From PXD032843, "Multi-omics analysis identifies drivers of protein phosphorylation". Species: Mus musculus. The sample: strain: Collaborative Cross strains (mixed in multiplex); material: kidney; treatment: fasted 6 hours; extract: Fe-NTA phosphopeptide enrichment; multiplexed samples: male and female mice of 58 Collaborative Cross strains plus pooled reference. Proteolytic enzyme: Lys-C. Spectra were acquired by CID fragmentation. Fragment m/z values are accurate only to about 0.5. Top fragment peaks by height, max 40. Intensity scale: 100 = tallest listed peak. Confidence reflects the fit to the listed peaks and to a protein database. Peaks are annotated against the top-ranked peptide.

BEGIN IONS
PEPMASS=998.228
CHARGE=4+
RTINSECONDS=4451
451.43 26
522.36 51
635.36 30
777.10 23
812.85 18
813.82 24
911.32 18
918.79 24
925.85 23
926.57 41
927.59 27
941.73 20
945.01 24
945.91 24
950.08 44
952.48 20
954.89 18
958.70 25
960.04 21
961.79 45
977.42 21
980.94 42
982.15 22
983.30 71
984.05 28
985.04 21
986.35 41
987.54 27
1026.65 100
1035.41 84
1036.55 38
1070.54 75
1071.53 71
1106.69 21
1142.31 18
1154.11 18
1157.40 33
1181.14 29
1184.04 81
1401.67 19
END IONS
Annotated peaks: 451.43 (y1) | 522.36 (y2) | 635.36 (y3 or b3) | 812.85 (y12 2+) | 961.79 (b17 2+ or y15 2+) | 977.42 (y24 3+) | 1035.41 (y16 2+ or b18 2+) | 1070.54 (b19 2+) | 1184.04 (b21 2+)
Putative IDs:
* (+304.21)-TNDGGLAAGS(+79.97)PAMHVASFAPEPC(+57.02)TDNSDSLIAK(+304.21) (0.65)
* (+304.21)-TNDGGLAAGSPAMHVAS(+79.97)FAPEPC(+57.02)TDNSDSLIAK(+304.21) (0.15)
* (+304.21)-T(+79.97)NDGGLAAGSPAMHVASFAPEPC(+57.02)TDNSDSLIAK(+304.21) (0.05)
Protein match: A-kinase anchor protein 8 (Akap8, Q9DBR0)
Protein positions: 63-95
Organism: Mus musculus
Neutral mass: 3988.883 Da